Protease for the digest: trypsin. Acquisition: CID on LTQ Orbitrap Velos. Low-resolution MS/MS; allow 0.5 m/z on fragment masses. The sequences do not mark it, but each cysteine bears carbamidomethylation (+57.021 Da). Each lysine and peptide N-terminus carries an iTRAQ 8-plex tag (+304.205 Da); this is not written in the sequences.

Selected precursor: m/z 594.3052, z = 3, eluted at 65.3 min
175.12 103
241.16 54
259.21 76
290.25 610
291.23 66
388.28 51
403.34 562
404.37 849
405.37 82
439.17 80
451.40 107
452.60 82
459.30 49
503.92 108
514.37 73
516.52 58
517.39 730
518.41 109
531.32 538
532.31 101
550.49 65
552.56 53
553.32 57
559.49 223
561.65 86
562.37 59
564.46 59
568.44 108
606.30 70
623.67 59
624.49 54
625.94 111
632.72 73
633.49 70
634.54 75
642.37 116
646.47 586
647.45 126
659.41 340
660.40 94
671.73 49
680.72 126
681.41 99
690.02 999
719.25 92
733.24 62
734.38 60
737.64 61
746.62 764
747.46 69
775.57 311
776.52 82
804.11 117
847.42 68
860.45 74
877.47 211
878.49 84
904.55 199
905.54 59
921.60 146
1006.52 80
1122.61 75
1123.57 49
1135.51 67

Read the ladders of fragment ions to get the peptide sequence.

Precursor m/z 594.3052, charge 3+, neutral mass 1779.894 Da.

Start at 19.018 (water plus a proton) and follow the y series from the C-terminus:
y1 175.12: +156.10 = R
y2 290.25: +115.13 = D
y3 403.34: +113.09 = L/I
y4 531.32: +127.98 = Q
y5 659.41: +128.09 = Q
y 877.47: +218.06 = a gap, perhaps A + F, or A + M(+15.99), or M + S
y 1006.52: +129.05 = E
y 1135.51: +128.99 = E
From the last y ion to the intact peptide (MH+): 645.39 = a gap that this step does not resolve

We read the b series from the N-terminus, starting from a proton (1.007):
b1 404.37: +403.36 = V with the terminal +304.21
b2 517.39: +113.02 = L/I
b3 646.47: +129.08 = E
b4 775.57: +129.10 = E
b5 904.55: +128.98 = E
b 1122.61: +218.06 = a gap, perhaps A + F, or A + M(+15.99), or M + S

Sequence with mass gaps: VLEEE<218.06>QQLDR. Each L may be isoleucine.

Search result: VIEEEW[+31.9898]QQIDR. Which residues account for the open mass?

- W[+31.9898]: calculated 218.069, observed 218.06
Peptide mass: 1779.895 Da (calculated).

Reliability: probable
Assigned peaks:
175.12 y1
290.25 y2
403.34 y3
404.37 b1
405.37 b1+i
439.17 y6²⁺
503.92 y7²⁺
514.37 y4-NH3
517.39 b2
518.41 b2+i
531.32 y4
532.31 y4+i
559.49 y8-H2O²⁺
561.65 b6²⁺
568.44 y8²⁺
625.94 b7²⁺
642.37 y5-NH3
646.47 b3
647.45 b3+i
659.41 y5
660.40 y5+i
690.02 b8²⁺
737.64 b9-H2O²⁺
746.62 b9²⁺
775.57 b4
776.52 b4+i
804.11 b10²⁺
860.45 y6-NH3
877.47 y6
878.49 y6+i
904.55 b5
905.54 b5+i
1006.52 y7
1122.61 b6
1123.57 b6+i
1135.51 y8